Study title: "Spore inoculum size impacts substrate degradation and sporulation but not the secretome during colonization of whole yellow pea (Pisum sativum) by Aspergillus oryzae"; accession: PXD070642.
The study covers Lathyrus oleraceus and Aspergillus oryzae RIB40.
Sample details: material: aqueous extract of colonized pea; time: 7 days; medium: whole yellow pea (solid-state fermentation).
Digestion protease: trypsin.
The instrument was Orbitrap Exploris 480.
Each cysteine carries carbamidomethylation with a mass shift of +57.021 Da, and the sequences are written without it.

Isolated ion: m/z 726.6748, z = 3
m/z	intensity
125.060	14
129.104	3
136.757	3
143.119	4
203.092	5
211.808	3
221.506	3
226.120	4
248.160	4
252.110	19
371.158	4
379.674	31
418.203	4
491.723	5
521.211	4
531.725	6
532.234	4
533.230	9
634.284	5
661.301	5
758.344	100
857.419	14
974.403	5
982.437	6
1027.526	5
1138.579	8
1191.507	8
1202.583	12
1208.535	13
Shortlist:
* ASTNM(+15.99)ITSNSGAGLVPQDENR (prob. 0.90)
PTMs: oxidation on M5
Monoisotopic mass: 2177.0019 Da
Precursor error: +0.3 ppm
Share of listed intensity explained: 66%
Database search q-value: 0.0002
Protein's organism: Aspergillus oryzae
Observed mass: 2177.003 Da
Residues whose order the peaks leave open: A1-M5, T7-A12, E19-R21
Ions assigned: 226.120 internal-PQ | 371.158 y6-NH3^2+ | 379.674 y6^2+ | 418.203 y3 | 521.211 b5 | 533.230 y4 | 634.284 b6 | 661.301 y5 | 758.344 y6 | 857.419 y7 | 1027.526 y9 | 1191.507 b13-NH3 | 1208.535 b13